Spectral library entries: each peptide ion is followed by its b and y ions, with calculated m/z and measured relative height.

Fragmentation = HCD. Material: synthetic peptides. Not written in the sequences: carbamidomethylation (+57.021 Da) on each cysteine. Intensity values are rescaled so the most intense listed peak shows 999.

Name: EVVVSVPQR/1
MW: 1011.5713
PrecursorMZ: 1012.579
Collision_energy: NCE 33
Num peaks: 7
175.119 769 y1
229.118 313 b2
328.187 464 b3
400.230 999 y3
427.255 165 b4
514.287 242 b5
883.536 463 y8

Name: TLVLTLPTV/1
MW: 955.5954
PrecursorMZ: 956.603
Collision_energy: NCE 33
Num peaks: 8
215.139 885 b2
219.134 123 y2
314.207 933 b3
316.187 999 y3
427.292 290 b4
429.271 399 y4
528.339 221 b5
641.423 53 b6

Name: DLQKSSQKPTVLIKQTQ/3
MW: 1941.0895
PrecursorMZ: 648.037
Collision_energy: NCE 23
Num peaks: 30
147.076 298 y1
229.118 290 b2
248.124 211 y2
357.177 246 b3
376.183 90 y3
458.248 134 b8^2
485.272 108 b4
504.278 232 y4
506.775 135 b9^2
514.311 999 y9^2
557.299 102 b10^2
578.358 79 y10^2
606.833 247 b11^2
617.362 241 y5
659.336 75 b6
663.375 296 b12^2
685.904 187 y12^2
719.917 496 b13^2
729.420 569 y13^2
730.446 433 y6
783.964 211 b14^2
787.394 290 b7
793.467 516 y14^2
829.514 147 y7
847.994 310 b15^2
857.497 200 y15^2
898.517 171 b16^2
915.489 438 b8
930.562 74 y8
1027.615 313 y9

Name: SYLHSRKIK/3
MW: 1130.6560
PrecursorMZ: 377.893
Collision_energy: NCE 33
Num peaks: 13
147.113 271 y1
251.103 120 b2
260.197 56 y2
316.216 31 y5^2
384.746 999 y6^2
388.292 40 y3
441.288 500 y7^2
493.283 30 b8^2
522.819 87 y8^2
544.393 55 y4
631.425 795 y5
768.484 272 y6
881.568 13 y7

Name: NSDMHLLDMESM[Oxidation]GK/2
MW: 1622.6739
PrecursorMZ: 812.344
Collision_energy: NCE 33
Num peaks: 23
147.113 197 y1
202.082 569 b2
204.134 395 y2
317.109 466 b3
351.170 191 y3
438.202 356 y4
448.150 94 b4
567.244 101 y5
585.209 762 b5
588.773 360 y10^2
654.293 209 y11^2
698.285 863 y6
698.293 863 b6
711.807 59 y12^2
755.323 101 y13^2
811.377 255 b7
813.312 376 y7
926.396 999 y8
926.404 999 b8
1039.480 470 y9
1057.444 126 b9
1176.539 299 y10
1186.487 179 b10

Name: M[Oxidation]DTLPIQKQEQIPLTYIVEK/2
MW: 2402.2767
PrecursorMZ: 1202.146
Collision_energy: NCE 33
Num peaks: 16
147.113 125 y1
263.070 504 b2
276.155 236 y2
364.117 487 b3
375.224 497 y3
477.201 184 b4
488.308 268 y4
651.371 238 y5
721.371 47 b12^2
752.419 181 y6
815.397 55 b7
962.556 999 y8
964.049 159 y16^2
1075.640 131 y9
1441.736 162 b12
1460.800 61 y12

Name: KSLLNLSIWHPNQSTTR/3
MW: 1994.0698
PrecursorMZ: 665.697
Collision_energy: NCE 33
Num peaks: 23
175.119 239 y1
216.134 65 b2
276.167 63 y2
402.204 160 y7^2
442.302 52 b4
464.246 52 y4
470.733 111 y8^2
563.773 124 y9^2
592.305 112 y5
596.846 66 b10^2
620.315 63 y10^2
663.831 111 y11^2
706.348 138 y6
720.373 90 y12^2
777.395 227 y13^2
803.401 999 y7
833.937 127 y14^2
869.545 63 b8
933.995 106 y16^2
940.460 261 y8
1055.625 90 b9
1126.539 165 y9
1326.655 79 y11

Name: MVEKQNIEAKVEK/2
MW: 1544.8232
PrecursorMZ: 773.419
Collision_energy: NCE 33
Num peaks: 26
147.113 510 y1
231.116 980 b2
276.155 790 y2
360.159 572 b3
375.224 687 y3
503.319 376 y4
574.356 543 y5
586.311 121 b10^2
593.843 702 y10^2
616.312 432 b5
635.845 514 b11^2
658.364 940 y11^2
700.366 414 b12^2
703.398 606 y6
707.899 342 y12^2
730.355 198 b6
816.483 295 y7
843.439 238 b7
930.525 844 y8
972.482 205 b8
1043.519 397 b9
1058.584 999 y9
1171.614 172 b10
1186.679 391 y10
1270.682 204 b11
1315.722 520 y11

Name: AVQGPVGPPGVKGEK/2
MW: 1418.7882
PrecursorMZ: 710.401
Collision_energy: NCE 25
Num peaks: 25
147.113 78 y1
171.113 184 b2
299.171 251 b3
333.177 240 y3
356.193 166 b4
434.748 38 y9^2
453.246 25 b5
461.272 116 y4
532.809 289 y11^2
552.314 152 b6
561.319 554 y12^2
609.336 218 b7
625.349 999 y13^2
637.349 29 b14^2
674.883 78 y14^2
714.414 79 y7
811.467 528 y8
868.489 576 y9
959.531 78 b11
967.557 86 y10
1064.610 530 y11
1087.626 37 b12
1121.631 669 y12
1249.690 72 y13
1273.690 59 b14

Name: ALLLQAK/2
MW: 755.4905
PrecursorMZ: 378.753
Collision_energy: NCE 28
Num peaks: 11
147.113 23 y1
185.128 285 b2
218.150 92 y2
286.692 48 y5^2
298.213 38 b3
343.234 19 y6^2
346.208 140 y3
459.293 397 y4
539.355 2 b5
572.377 999 y5
685.461 70 y6

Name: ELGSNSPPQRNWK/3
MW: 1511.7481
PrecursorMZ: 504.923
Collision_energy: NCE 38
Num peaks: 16
147.113 243 y1
243.134 26 b2
333.192 66 y2
387.187 55 b4
414.727 566 y6^2
447.235 28 y3
463.254 993 y7^2
506.770 226 y8^2
563.791 91 y9^2
603.336 108 y4
607.307 58 y10^2
635.818 181 y11^2
731.395 161 y5
828.448 999 y6
925.500 747 y7
1012.532 101 y8

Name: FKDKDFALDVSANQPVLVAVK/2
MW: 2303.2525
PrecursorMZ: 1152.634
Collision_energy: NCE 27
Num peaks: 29
147.113 156 y1
276.171 102 b2
317.218 578 y3
416.287 599 y4
519.293 233 b4
529.371 239 y5
634.320 443 b5
725.492 706 y7
781.388 474 b6
852.425 574 b7
888.452 202 b16^2
944.994 245 b17^2
957.538 460 y18^2
965.509 719 b8
967.594 254 y9
994.528 491 b18^2
1015.052 262 y19^2
1030.047 654 b19^2
1038.631 342 y10
1079.581 754 b20^2
1080.536 999 b9
1125.663 953 y11
1179.604 767 b10
1224.731 784 y12
1339.758 628 y13
1452.842 383 y14
1523.879 299 y15
1579.775 357 b14
1988.049 135 b18

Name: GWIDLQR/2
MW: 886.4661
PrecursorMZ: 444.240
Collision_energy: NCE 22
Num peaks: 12
175.119 34 y1
244.108 893 b2
303.178 45 y2
322.690 67 y5^2
357.192 57 b3
415.730 27 y6^2
416.262 118 y3
472.219 21 b4
531.289 627 y4
585.303 9 b5
644.373 999 y5
713.362 3 b6

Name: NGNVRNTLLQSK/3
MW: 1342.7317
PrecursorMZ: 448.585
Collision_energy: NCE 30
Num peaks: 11
147.113 685 y1
172.072 106 b2
234.145 546 y2
238.147 55 y4^2
362.203 235 y3
475.287 999 y4
480.285 220 y8^2
529.819 388 y9^2
586.841 267 y10^2
588.372 210 y5
615.352 547 y11^2